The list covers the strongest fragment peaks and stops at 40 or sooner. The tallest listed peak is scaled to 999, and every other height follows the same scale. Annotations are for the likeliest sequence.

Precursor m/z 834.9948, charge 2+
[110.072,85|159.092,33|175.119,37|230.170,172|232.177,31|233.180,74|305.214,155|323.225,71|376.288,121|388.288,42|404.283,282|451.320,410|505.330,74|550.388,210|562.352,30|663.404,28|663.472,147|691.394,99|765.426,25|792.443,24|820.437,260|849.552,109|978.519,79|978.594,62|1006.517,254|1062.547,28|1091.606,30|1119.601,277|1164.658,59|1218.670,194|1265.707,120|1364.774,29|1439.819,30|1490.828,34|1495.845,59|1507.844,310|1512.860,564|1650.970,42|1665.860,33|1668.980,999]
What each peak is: 451.320 [y1 +K[TMTpro]] | 550.388 [y2 +V] | 663.472 [y3 +L] | 849.552 [y4 +W] | 978.594 [y5 +E] | 1164.658 [y7 +GE] | 1265.707 [y8 +T] | 404.283 [b1 +[TMTpro]-V] | 505.330 [b2 +T] | 562.352 [b3 +G] | 691.394 [b4 +E] | 820.437 [b5 +E] | 1006.517 [b6 +W] | 1119.601 [b7 +L] | 1218.670 [b8 +V] | 376.288 [a1] | 663.404 [a4] | 792.443 [a5] | 978.519 [a6] | 1091.606 [a7] | 1668.980 [p] | 159.092 [imm(W)] | 305.214 [whole tag]
Candidate sequences: {"[TMTpro]-VTGEEWLVK[TMTpro]": "high"}
Mods: a TMTpro tag on the N-terminus and a TMTpro tag on K9; Chemical formula: C65[13C]14H127N13[15N]4O21; Precursor mass error: +0.4 ppm; Bonds covered: 8 of 8; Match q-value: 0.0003; Residues whose order the peaks leave open: none

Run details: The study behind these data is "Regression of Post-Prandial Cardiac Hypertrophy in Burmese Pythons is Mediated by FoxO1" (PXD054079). The sample derives from Python bivittatus. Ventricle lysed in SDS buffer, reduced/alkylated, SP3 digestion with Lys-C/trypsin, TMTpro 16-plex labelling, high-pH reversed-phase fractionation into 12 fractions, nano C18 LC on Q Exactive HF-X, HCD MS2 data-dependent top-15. The sample: material: heart ventricle tissue; mixed: pooled feeding timepoints (TMT multiplex). Enzyme used for proteolysis: trypsin. Acquisition instrument: Q Exactive HF-X. Fragment m/z values are singly charged equivalents where a charge could be assigned, and as recorded otherwise.